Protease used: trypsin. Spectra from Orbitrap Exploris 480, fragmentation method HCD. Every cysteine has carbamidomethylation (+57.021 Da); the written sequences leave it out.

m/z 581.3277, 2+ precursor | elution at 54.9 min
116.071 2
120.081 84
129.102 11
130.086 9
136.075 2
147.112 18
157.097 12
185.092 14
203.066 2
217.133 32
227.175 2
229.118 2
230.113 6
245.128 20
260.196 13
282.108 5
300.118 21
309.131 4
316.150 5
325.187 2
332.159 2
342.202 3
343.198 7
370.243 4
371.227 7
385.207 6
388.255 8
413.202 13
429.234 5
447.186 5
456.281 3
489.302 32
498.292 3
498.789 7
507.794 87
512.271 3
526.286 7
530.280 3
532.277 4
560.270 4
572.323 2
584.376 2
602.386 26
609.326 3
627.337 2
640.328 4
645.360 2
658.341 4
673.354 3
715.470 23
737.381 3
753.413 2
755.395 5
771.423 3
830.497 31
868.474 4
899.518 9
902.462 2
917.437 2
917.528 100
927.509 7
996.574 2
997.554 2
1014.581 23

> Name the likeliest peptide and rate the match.
FPSDLLTQLK
Estimated confidence: secure, 99%
Runners-up: none

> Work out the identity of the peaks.
y8 = 917.528, y9(2+) = 507.794, immonium F = 120.081, y4 = 489.302, a2 = 217.133, y7 = 830.497, y5 = 602.386, y9 = 1014.581, y6 = 715.470, internal PSD = 300.118, b2 = 245.128, y1 = 147.112, internal PS = 185.092, y2 = 260.196, internal PSDL = 413.202, internal PS-28 = 157.097, y1-18 = 129.102, y1-17 = 130.086, y8-18 = 899.518, y3 = 388.255, internal PSDLL = 526.286, y3-17 = 371.227, y9-18(2+) = 498.789, internal LTQ = 343.198, internal TQ = 230.113, internal PSD-18 = 282.108, internal SDL = 316.150, internal SDLL = 429.234, b4 = 447.186, y3-18 = 370.243, a5 = 532.277, b5 = 560.270, b6 = 673.354, internal DLL = 342.202, internal LLTQ = 456.281, a6 = 645.360, prec-18(2+) = 572.323, b3 = 332.159, internal PSDLLT = 627.337, internal LTQ-18 = 325.187, b8 = 902.462, y9-18 = 996.574, internal DL = 229.118, internal LL = 227.175, internal SD = 203.066, y5-18 = 584.376

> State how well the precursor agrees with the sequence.
Calculation gives m/z 581.3293, hence an error of -2.8 ppm.

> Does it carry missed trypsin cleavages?
No site was missed.

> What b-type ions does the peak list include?
b2, b3, b4, b5, b6 and b8.

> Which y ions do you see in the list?
y1, y2, y3, y4, y5, y6, y7, y8 and y9.